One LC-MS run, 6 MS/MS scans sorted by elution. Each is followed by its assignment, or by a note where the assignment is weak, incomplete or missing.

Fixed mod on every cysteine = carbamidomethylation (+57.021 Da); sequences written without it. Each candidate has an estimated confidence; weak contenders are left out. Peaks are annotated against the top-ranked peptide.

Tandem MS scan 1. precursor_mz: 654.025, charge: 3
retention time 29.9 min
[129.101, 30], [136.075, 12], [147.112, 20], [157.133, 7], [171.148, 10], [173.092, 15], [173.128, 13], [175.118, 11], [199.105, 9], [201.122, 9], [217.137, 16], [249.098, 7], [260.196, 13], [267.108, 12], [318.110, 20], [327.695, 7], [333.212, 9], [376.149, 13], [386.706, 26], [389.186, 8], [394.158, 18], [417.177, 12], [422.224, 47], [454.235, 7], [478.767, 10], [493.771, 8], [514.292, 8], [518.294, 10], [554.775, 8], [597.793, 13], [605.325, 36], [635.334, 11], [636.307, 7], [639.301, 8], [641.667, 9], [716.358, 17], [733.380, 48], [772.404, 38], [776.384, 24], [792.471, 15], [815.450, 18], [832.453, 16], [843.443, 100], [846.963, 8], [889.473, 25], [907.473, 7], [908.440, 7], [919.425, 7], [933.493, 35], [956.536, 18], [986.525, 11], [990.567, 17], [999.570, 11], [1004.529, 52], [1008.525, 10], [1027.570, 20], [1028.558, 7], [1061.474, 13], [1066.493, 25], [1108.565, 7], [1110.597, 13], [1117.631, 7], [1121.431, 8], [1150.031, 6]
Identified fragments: nothing assigned
Putative peptide: no peptide assigned

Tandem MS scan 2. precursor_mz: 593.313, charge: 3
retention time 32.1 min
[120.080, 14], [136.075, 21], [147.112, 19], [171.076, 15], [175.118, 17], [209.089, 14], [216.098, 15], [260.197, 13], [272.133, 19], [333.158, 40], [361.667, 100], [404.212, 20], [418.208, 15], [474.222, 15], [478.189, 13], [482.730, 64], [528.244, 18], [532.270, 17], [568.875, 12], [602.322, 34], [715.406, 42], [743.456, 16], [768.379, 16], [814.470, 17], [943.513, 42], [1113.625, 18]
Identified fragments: 175.12 y1 +R | 602.32 y5 | 715.41 y6 +I | 814.47 y7 +V | 943.51 y8 +E | 1113.63 y10 +GI | 272.13 b2 +RN[Deamidated] | 528.24 b5 +NAA | 333.16 b6^2 +H | 361.67 b7^2 +G | 418.21 b8^2 +I | 482.73 b9^2 +E | 532.27 b10^2 +V | 474.22 b9-17^2
Putative peptide: RN[Deamidated]NAAHGIEVIGEQLR (confidence 80%); or RNN[Deamidated]AAHGIEVIGEQLR (confidence 15%)

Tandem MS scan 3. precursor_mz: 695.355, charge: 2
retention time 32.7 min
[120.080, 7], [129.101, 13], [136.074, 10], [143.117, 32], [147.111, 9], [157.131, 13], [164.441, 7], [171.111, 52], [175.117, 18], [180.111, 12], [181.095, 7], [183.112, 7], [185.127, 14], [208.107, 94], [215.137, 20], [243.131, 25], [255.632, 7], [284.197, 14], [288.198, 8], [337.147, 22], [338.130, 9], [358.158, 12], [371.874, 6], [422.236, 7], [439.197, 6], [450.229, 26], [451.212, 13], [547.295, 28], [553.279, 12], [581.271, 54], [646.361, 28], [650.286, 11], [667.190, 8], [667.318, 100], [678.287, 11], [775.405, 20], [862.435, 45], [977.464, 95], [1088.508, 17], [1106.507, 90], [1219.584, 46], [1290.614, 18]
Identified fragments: 175.12 y1 +R | 288.20 y2 +I | 547.30 y4 +CV | 646.36 y5 +V | 775.41 y6 +E | 862.44 y7 +S | 977.46 y8 +D | 1106.51 y9 +E | 1219.58 y10 +L | 1290.61 y11 +A | 171.11 b2 +VA | 284.20 b3 +L | 1088.51 y9-18 | 143.12 a2 | 157.13 internal AL-28 | 185.13 internal AL | 215.14 internal LE-28 | 243.13 internal LE | 358.16 internal LED
Putative peptide: VALEDSEVCVIR (confidence 99%)
Mods: only the fixed ones
Theoretical neutral mass: 1388.6970 Da
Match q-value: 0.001
Residues the ladder does not order: C9-V10

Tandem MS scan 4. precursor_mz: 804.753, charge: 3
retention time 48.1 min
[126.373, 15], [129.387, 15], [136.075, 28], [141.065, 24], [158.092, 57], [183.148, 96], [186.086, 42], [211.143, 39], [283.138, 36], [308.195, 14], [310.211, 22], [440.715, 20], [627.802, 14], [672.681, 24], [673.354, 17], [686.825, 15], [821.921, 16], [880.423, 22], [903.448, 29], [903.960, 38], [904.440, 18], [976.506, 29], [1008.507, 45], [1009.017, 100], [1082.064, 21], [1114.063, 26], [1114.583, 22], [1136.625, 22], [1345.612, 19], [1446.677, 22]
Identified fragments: 880.42 y8 | 440.72 y8^2 | 1345.61 y13 | 1446.68 y14 +T | 903.45 y17^2 +VFI | 1008.51 y19^2 +PI | 186.09 b2 +NA | 283.14 b3 +P | 158.09 a2 | 308.20 internal PLP | 310.21 internal PIV | 1009.02 y19^2+i
Putative peptide: NAPLPIVFITGHGDVPM[Oxidation]AVSTMK selected as M+1 (confidence 55%); or NAPLPIVFITGHGDVPMAVSTM[Oxidation]K selected as M+1 (confidence 35%)

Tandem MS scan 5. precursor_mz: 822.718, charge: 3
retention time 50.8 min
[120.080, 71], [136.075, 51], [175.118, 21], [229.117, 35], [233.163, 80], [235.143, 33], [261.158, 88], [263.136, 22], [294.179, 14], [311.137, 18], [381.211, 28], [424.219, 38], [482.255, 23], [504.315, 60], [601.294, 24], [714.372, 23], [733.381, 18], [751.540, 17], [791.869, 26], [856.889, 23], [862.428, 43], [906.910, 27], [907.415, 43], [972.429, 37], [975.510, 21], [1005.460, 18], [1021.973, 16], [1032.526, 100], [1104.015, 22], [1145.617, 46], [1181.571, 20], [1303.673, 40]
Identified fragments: 381.21 y3 +FSK | 601.29 y5 +GY | 714.37 y6 +I | 1181.57 y10 | 791.87 y14^2 | 906.91 y16^2 +TE | 972.43 y17^2 +M | 1021.97 y18^2 +V | 261.16 b2 +LF | 424.22 b3 +Y | 233.16 a2 | 235.14 internal YV-28 | 263.14 internal YV | 311.14 internal FY | 120.08 imm(F) | 136.08 imm(Y) | 907.42 y16^2+i
Putative peptide: LFYVMTEADNTGCHLIGYFSK (confidence 90%)
Mods: only the fixed ones
Theoretical neutral mass: 2465.1396 Da
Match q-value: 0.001
Residues the ladder does not order: L1-F2, T6-E7, A8-T11, G12-L15, G17-Y18, F19-K21

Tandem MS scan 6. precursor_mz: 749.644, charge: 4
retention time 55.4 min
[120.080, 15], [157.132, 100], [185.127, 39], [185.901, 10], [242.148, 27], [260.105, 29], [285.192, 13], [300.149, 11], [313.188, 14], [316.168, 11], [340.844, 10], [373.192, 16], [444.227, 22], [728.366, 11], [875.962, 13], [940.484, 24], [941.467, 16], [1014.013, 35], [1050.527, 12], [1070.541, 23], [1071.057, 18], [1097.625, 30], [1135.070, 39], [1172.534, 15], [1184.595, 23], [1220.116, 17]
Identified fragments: nothing assigned
Putative peptide: unknown

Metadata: The proteins had been digested by trypsin. MS2 spectra: HCD, acquired on Orbitrap Exploris 480.